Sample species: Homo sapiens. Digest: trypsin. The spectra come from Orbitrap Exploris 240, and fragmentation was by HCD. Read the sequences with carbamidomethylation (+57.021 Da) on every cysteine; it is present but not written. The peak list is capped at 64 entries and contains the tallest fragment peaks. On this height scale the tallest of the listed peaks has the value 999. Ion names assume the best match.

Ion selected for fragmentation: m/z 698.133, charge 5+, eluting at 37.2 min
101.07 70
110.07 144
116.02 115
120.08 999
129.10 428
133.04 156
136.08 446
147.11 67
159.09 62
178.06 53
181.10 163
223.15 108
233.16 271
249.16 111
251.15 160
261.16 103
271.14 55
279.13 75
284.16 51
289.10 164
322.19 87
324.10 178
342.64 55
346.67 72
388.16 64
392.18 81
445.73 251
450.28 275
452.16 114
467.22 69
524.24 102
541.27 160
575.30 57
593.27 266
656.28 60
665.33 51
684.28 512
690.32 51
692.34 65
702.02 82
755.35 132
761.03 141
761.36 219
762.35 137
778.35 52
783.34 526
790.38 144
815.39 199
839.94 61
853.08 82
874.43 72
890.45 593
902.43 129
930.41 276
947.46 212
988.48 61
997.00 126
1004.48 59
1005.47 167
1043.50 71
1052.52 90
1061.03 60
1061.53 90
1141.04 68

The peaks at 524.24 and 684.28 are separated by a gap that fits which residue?
Observed difference: 160.04. Matching residue: cysteine (C) with carbamidomethylation. Residue mass: 160.03.

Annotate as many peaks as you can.
- y1, 147.11
- y3, 450.28
- y7, 890.45
- y7++, 445.73
- y8, 1005.47
- y12++, 790.38
- y15++, 947.46
- y16++, 997.00
- y17++, 1061.03
- y18++, 1141.04
- y18+++, 761.03
- y19+++, 815.39
- y20+++, 853.08
- b2, 251.15
- b4, 467.22
- b5, 524.24
- b6, 684.28
- b6++, 342.64
- b7, 783.34
- b7++, 392.18
- b8, 930.41
- b9, 1043.50
- y1-H2O, 129.10
- y17-NH3++, 1052.52
- a2, 223.15
- a6, 656.28
- a7, 755.35
- int. FI-CO, 233.16
- int. FI, 261.16
- int. CQ, 289.10
- int. YC, 324.10
- int. CQV, 388.16
- int. YCQ, 452.16
- int. KPYW, 575.30
- int. YWKD, 593.27
- int. PYWKD, 690.32
- Q immonium, 101.07
- H immonium, 110.07
- F immonium, 120.08
- C(cam) immonium, 133.04
- Y immonium, 136.08
- W immonium, 159.09
- y18+++ isotope, 761.36
- y17++ isotope, 1061.53

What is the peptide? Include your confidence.
HISEGCVFIYCQVGEKPYWKDPNNDFRK
Chance of being right: 99%
Runners-up: none

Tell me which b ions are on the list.
b2, b4, b5, b6, b7, b8 and b9.

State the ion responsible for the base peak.
m/z 120.08 is identified as F immonium, representing the immonium ion of phenylalanine.